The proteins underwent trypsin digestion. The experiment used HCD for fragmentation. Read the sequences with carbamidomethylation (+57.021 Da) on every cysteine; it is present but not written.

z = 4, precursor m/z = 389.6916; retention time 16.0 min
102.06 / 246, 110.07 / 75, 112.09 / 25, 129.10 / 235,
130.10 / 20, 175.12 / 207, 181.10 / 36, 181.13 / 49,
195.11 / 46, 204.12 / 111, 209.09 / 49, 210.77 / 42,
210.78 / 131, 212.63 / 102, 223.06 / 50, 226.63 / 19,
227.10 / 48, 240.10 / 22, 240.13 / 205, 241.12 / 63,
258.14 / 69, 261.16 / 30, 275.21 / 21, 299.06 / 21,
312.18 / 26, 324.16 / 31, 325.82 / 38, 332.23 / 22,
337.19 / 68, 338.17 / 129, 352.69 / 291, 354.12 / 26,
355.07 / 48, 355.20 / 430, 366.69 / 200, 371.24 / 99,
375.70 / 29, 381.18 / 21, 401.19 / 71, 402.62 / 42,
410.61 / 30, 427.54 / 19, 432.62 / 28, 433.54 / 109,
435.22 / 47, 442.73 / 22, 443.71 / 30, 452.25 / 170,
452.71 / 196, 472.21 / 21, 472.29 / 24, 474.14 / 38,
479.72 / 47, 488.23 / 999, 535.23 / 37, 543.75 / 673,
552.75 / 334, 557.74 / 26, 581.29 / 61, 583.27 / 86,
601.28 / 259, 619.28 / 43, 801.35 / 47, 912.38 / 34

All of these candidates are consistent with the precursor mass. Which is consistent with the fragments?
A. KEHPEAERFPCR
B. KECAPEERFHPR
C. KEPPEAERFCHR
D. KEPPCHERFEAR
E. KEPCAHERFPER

Selected: C, KEPPEAERFCHR.

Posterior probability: 0.99
Annotated peaks: 102.06 [imm. E] | 110.07 [imm. H] | 112.09 [imm. R-NH3] | 175.12 [y1] | 195.11 [PP internal] | 209.09 [EP-H2O internal] | 226.63 [b4++] | 227.10 [EP internal] | 240.13 [b2-H2O] | 241.12 [b2-NH3] | 258.14 [b2] | 312.18 [y2] | 324.16 [EPP internal] | 325.82 [y7+++] | 337.19 [b3-H2O] | 338.17 [b3-NH3] | 355.20 [b3] | 401.19 [y9+++] | 433.54 [y10+++] | 435.22 [b4-NH3] | 443.71 [y6-H2O++] | 452.25 [b4] | 452.71 [y6++] | 472.21 [y3] | 479.72 [y7-NH3++] | 488.23 [y7++] | 543.75 [y8-H2O++] | 552.75 [y8++] | 581.29 [b5] | 601.28 [y9++] | 619.28 [y4]